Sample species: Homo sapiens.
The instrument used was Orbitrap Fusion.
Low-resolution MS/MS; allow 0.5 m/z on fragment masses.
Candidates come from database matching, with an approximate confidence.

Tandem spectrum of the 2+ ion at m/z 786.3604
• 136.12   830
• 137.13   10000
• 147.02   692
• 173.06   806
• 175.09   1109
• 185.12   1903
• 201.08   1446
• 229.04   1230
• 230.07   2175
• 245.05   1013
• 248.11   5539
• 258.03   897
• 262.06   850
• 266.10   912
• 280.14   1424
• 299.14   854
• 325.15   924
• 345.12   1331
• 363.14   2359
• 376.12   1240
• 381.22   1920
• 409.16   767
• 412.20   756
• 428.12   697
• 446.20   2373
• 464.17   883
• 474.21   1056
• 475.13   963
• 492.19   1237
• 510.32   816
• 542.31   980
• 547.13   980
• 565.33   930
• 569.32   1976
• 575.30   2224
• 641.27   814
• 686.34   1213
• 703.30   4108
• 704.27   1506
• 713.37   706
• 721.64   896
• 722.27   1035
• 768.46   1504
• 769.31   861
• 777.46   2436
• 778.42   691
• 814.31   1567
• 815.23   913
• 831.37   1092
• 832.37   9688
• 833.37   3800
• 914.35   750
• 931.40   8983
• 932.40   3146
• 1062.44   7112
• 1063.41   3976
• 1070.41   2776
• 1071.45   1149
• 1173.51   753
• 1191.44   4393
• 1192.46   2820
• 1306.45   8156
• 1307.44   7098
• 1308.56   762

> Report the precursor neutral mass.
1570.706 Da = 2 × (m/z − 1.00728).

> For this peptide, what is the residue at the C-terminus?
Arginine, written R.

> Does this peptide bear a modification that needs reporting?
Yes. Modification(s): a heavy SILAC label on K2 and a heavy SILAC label on R12.

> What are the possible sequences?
{"EK[Label:13C(6)15N(2)]DEMVEQEFNR[Label:13C(6)15N(4)]": 0.99}

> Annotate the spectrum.
185.12: y1
299.14: y2
446.20: y3
575.30: y4
703.30: y5
832.37: y6
931.40: y7
1062.44: y8
1191.44: y9
1306.45: y10
266.10: b2
381.22: b3
510.32: b4
641.27: b5
428.12: y3-H2O
814.31: y6-H2O
914.35: y7-NH3
1173.51: y9-H2O
248.11: b2-H2O
363.14: b3-H2O
492.19: b4-H2O
722.27: b6-H2O
777.46: prec-H2O(2+)
704.27: y5 isotope
815.23: y6-H2O isotope
833.37: y6 isotope
932.40: y7 isotope
1063.41: y8 isotope
1192.46: y9 isotope
1307.44: y10 isotope

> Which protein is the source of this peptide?
Lysine-specific histone demethylase 1A (KDM1A, O60341), residues 373 to 384.

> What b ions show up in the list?
b2, b3, b4 and b5.

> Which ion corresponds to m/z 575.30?
Ion y4 is the peak at m/z 575.30: the last 4 residues (EFNR), charge 1+.

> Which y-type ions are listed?
y1, y2, y3, y4, y5, y6, y7, y8, y9 and y10.